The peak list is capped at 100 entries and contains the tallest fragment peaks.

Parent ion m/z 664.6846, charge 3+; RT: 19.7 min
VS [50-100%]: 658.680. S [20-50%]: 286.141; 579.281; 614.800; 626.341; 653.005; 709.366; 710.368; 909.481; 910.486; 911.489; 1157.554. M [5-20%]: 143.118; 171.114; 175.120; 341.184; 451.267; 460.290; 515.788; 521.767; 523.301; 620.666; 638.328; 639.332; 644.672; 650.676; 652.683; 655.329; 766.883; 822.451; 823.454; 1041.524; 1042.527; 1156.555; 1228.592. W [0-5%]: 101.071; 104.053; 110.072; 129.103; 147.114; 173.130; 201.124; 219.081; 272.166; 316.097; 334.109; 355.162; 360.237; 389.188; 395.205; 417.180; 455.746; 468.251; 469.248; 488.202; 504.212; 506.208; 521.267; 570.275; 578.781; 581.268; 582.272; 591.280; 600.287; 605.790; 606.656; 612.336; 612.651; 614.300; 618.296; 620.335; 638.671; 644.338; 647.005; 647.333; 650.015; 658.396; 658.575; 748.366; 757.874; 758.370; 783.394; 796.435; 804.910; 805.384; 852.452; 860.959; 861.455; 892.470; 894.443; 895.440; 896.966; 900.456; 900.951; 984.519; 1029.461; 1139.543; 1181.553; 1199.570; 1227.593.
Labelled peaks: 175.120 -> y1 +R, 460.290 -> y4 +TLA, 451.267 -> y8++, 515.788 -> y9++ +E, 796.435 -> y13++, 860.959 -> y14++ +E, 626.341 -> y15+++ +R, 709.366 -> b11++, 766.883 -> b12++ +D, 852.452 -> y14-NH3++, 757.874 -> b12-H2O++, 758.370 -> b12-NH3++, 900.456 -> b15-H2O++, 900.951 -> b15-NH3++, 658.680 -> prec-H2O+++, 861.455 -> y14++ 13C
Proposed peptide: DREYRLEEGRIDTLAR
Confidence: probable
Other contenders: -
Calculated monoisotopic mass: 1991.0185 Da
Share of listed intensity explained: 26%
Bonds covered: 8 of 15
Species: Nitratidesulfovibrio vulgaris
Residues the ladder does not order: Y4-E7, G9-I11, T13-A15
Looks chimeric with: VADMSLADYGRK, charge 2, m/z 663.33; its peaks: 147.114 -> y1, 171.114 -> b2, 286.141 -> b3, 360.237 -> y3, 417.180 -> b4, 504.212 -> b5, 523.301 -> y4, 638.328 -> y5, 822.451 -> y7, 909.481 -> y8

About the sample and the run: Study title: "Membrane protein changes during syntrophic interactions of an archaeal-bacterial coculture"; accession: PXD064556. Organisms in this study: Nitratidesulfovibrio vulgaris str. Hildenborough and Methanococcus maripaludis S2. Experimental condition: material: whole cells; medium: CCMA medium, anaerobic, 37 °C; time: stationary phase. The sample was digested using trypsin. Tandem mass spectra were obtained on Orbitrap Exploris 480 by means of HCD fragmentation.